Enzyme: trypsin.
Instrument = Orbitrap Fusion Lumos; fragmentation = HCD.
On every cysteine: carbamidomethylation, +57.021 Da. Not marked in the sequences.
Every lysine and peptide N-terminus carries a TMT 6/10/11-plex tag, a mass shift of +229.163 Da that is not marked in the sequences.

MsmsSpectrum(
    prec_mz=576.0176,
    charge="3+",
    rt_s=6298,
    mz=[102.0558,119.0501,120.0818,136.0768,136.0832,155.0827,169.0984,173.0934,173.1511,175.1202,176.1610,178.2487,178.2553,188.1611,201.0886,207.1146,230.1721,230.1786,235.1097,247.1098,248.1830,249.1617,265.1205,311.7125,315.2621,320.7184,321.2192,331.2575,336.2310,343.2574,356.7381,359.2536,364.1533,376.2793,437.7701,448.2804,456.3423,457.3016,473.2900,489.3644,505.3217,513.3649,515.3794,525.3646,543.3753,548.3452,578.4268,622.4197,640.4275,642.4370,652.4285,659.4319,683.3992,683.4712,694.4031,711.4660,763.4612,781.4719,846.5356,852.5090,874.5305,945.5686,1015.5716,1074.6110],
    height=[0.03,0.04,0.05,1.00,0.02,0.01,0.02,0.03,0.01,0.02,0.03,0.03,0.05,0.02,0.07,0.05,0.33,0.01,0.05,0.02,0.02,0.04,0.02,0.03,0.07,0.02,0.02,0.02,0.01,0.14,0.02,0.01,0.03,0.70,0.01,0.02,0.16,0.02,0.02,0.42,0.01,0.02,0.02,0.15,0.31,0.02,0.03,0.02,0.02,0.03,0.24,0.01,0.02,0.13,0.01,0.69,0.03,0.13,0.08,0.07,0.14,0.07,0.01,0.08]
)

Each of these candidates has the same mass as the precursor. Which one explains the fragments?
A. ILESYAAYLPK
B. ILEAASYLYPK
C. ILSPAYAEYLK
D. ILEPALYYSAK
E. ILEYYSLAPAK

Option: C; peptide: ILSPAYAEYLK. For the b and y ions, the match counts are 3 for A, 3 for B, 14 for C, 3 for D and 3 for E.

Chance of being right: 99%
What each peak is: 136.0768 imm(Y), 376.2793 y1, 711.4660 b5, 489.3644 y2, 230.1721 intact tag, 543.3753 b3, 652.4285 y3, 456.3423 b2, 525.3646 b3-H2O, 874.5305 b6, 343.2574 b1, 781.4719 y4, 683.4712 a5, 1074.6110 b8, 846.5356 a6, 315.2621 a1, 945.5686 b7, 201.0886 int AE, 852.5090 y5, 207.1146 int AY-CO, 235.1097 int AY, 763.4612 y4-H2O, 102.0558 imm(E), 364.1533 int YAE, 173.0934 int AE-CO, 515.3794 a3, 169.0984 int PA, 622.4197 b4-H2O, 640.4275 b4, 1015.5716 y6, 359.2536 y1-NH3